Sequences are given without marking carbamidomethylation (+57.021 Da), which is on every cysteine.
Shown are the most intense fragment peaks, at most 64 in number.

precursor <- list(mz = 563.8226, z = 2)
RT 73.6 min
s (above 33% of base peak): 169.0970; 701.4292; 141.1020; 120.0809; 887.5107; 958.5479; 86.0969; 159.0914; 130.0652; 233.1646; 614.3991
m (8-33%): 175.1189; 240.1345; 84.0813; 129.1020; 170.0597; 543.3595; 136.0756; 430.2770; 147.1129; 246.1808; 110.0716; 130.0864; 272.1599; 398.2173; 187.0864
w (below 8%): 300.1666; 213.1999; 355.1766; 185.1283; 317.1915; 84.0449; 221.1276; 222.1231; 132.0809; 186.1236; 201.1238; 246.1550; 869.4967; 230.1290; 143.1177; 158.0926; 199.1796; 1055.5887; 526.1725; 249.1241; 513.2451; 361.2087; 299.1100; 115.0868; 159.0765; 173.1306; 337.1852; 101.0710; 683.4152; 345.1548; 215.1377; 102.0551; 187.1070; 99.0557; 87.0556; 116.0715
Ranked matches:
- APAWSALIAAR [near certain]
Mods: none
Formula: C52H83N15O13
Calculated monoisotopic mass: 1125.6295 Da
Precursor error: +1.0 ppm
Explained intensity: 64%
Bond coverage: 10 of 10
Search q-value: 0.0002
Protein match: Group 1 glycosyl transferase (HYPDE_24478, N0B7T1)
Neutral mass: 1125.631 Da
Order not fixed by the main ion series: none
Marked peaks:
175.1189 → y1
246.1550 → y2
317.1915 → y3
430.2770 → y4
543.3595 → y5
614.3991 → y6
701.4292 → y7
887.5107 → y8
958.5479 → y9
1055.5887 → y10
169.0970 → b2
240.1345 → b3
513.2451 → b5
158.0926 → y1-NH3
300.1666 → y3-NH3
683.4152 → y7-H2O
869.4967 → y8-H2O
222.1231 → b3-H2O
141.1020 → a2
159.0765 → int. SA
185.1283 → int. AL
272.1599 → int. SAL
345.1548 → int. AWS
355.1766 → int. PAW
86.0969 → L/I immonium
159.0914 → W immonium

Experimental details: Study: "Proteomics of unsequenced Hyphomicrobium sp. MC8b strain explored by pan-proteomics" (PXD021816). Sample source (organism): Hyphomicrobium sp. MC8b. The sample: strain: MC8b; material: cells; medium: mineral minimal medium; time: exponential phase; genome: PRJEB40967. The peptides result from digestion with trypsin. Note that the instrument was Q Exactive HF.